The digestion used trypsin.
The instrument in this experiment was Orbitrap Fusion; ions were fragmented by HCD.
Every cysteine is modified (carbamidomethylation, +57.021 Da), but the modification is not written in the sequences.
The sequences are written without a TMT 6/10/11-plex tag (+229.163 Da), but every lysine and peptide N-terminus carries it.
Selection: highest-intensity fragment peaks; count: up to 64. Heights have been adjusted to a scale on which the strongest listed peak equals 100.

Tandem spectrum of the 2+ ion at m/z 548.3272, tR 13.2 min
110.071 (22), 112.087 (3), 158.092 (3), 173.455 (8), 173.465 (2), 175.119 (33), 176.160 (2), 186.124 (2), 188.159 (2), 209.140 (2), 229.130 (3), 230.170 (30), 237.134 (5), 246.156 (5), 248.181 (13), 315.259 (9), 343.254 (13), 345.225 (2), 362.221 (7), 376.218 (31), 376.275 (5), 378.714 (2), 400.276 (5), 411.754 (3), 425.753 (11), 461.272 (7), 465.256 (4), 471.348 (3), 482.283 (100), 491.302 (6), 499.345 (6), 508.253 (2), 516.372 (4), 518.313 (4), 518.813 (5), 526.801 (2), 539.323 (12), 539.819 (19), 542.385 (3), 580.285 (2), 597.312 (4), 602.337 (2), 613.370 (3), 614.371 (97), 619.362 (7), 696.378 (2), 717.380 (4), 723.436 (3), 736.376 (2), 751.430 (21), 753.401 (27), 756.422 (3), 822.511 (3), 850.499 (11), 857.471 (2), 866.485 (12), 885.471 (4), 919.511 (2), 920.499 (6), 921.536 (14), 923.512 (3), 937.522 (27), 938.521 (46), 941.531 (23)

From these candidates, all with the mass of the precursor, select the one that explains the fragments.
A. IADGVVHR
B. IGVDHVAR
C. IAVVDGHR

Option B: IGVDHVAR.

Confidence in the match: 99%
Peak annotations:
- Imm-H, 110.071
- Imm-R-NH3, 112.087
- y1-NH3, 158.092
- y1, 175.119
- int HV-CO, 209.140
- y2-NH3, 229.130
- intact tag, 230.170
- int HV, 237.134
- y2, 246.156
- a1, 315.259
- b1, 343.254
- y3, 345.225
- b5^2+, 376.218
- b2, 400.276
- b6^2+, 425.753
- b7^2+, 461.272
- y4-NH3, 465.256
- a3, 471.348
- y4, 482.283
- b3, 499.345
- precursor-H2O^2+, 539.323
- precursor-NH3^2+, 539.819
- y5-NH3, 580.285
- y5, 597.312
- b4, 614.371
- y6, 696.378
- a5, 723.436
- y7-NH3, 736.376
- b5, 751.430
- y7, 753.401
- b6, 850.499
- b7, 921.536